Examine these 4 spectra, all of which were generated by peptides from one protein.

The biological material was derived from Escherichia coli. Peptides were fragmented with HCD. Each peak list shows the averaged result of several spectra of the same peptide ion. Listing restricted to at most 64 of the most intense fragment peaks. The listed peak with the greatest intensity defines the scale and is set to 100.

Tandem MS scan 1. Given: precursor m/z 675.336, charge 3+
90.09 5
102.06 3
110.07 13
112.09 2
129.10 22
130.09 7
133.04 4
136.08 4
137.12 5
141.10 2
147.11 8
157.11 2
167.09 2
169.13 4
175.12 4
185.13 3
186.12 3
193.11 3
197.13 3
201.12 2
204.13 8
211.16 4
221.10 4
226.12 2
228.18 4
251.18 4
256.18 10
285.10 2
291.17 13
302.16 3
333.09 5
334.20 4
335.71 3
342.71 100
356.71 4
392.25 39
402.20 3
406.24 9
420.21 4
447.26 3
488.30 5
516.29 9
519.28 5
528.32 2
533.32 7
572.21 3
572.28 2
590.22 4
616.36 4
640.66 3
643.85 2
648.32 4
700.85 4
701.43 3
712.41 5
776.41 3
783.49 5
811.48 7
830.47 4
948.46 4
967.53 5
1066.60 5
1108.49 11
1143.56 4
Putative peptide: RVPYM[Carbamidomethyl]LVC[Carbamidomethyl]GDKEVESGK
Confidence: almost certain
Peak labels:
102.06  Imm-E
112.09  Imm-R-NH3
129.10  y(1)-H2O
130.09  y(1)-NH3
133.04  Imm-C(cam)
136.08  Imm-Y
147.11  y(1)
186.12  y(2)-H2O
204.13  y(2)
228.18  a(2)
256.18  b(2)
291.17  y(3)
333.09  int C[Carbamidomethyl]GD
402.20  y(4)-H2O
420.21  y(4)
488.30  a(4)
516.29  b(4)
519.28  y(5)
648.32  y(6)
776.41  y(7)
948.46  y(9)
1108.49  y(10)

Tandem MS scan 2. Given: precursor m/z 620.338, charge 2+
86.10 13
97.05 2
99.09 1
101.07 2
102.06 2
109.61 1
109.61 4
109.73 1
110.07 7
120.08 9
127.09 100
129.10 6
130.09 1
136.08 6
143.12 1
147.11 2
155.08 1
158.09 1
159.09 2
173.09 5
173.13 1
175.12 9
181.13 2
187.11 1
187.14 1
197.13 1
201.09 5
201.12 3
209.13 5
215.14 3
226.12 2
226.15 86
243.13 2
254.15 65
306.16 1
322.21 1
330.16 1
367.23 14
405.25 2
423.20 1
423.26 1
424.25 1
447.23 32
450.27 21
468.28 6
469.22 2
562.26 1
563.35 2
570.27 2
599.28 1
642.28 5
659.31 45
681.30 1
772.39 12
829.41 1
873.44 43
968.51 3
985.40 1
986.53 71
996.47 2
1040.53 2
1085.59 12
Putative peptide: [Carbamidomethyl]-PVITLPDGSQR
Confidence: almost certain
Peak labels:
86.10  Imm-L/I
101.07  Imm-Q
127.09  a(1)
155.08  b(1)
158.09  y(1)-NH3
175.12  y(1)
187.14  int IT-CO
197.13  int IT-H2O
215.14  int IT
226.15  a(2)
254.15  b(2)
330.16  y(6)++
367.23  b(3)
447.23  y(4)
450.27  b(4)-H2O
468.28  b(4)
562.26  y(5)
563.35  b(5)-H2O
642.28  y(6)-NH3
659.31  y(6)
772.39  y(7)
873.44  y(8)
968.51  y(9)-H2O
986.53  y(9)
1085.59  y(10)

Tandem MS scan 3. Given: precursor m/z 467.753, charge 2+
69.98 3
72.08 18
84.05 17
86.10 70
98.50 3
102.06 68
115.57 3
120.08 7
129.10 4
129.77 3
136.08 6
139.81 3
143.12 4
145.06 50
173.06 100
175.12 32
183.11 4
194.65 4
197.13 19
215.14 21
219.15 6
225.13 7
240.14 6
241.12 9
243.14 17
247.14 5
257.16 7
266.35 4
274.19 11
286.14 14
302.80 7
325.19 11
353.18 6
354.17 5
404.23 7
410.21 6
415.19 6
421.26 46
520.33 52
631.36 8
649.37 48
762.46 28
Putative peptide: [Carbamyl]-ELEVFVR
Confidence: almost certain
Peak labels:
72.08  Imm-V
84.05  Imm-E-H2O
86.10  Imm-L/I
102.06  Imm-E
120.08  Imm-F
145.06  a(1)
173.06  b(1)
175.12  y(1)
215.14  int LE-CO
219.15  int VF-CO
225.13  int LE-H2O
243.14  int LE
247.14  int VF
257.16  y(2)-NH3
274.19  y(2)
286.14  b(2)
325.19  y(5)++
404.23  y(3)-NH3
415.19  b(3)
421.26  y(3)
520.33  y(4)
631.36  y(5)-H2O
649.37  y(5)
762.46  y(6)

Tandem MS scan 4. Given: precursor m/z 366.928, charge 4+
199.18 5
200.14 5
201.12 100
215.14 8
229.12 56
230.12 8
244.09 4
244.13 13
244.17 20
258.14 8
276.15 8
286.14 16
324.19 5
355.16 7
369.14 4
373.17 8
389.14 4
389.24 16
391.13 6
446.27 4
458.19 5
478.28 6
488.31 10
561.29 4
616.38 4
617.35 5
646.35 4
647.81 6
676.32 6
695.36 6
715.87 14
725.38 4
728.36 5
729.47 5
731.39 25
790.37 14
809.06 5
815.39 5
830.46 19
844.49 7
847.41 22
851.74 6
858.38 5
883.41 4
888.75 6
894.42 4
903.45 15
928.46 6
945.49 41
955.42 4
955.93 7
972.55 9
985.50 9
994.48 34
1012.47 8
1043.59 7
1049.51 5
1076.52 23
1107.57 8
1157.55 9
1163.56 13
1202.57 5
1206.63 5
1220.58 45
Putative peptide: DLGSM[Oxidation]DVNEVIEK
Confidence: almost certain
Peak labels:
201.12  a(2)
229.12  b(2)
244.09  int NE
258.14  a(3)
276.15  y(2)
286.14  b(3)
355.16  b(4)-H2O
373.17  b(4)
389.24  y(3)
458.19  int DVNE
488.31  y(4)
617.35  y(5)
731.39  y(6)
830.46  y(7)
928.46  y(8)-NH3
945.49  y(8)
1012.47  b(10)-CH4SO

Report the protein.
Threonine--tRNA ligase (thrS, P0A8M3).

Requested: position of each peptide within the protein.
PVITLPDGSQR (2-12), ELEVFVR (276-282), RVPYMLVCGDKEVESGK (589-605), DLGSMDVNEVIEK (615-627).

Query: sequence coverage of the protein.
A total of 48 of 642 residues (7%).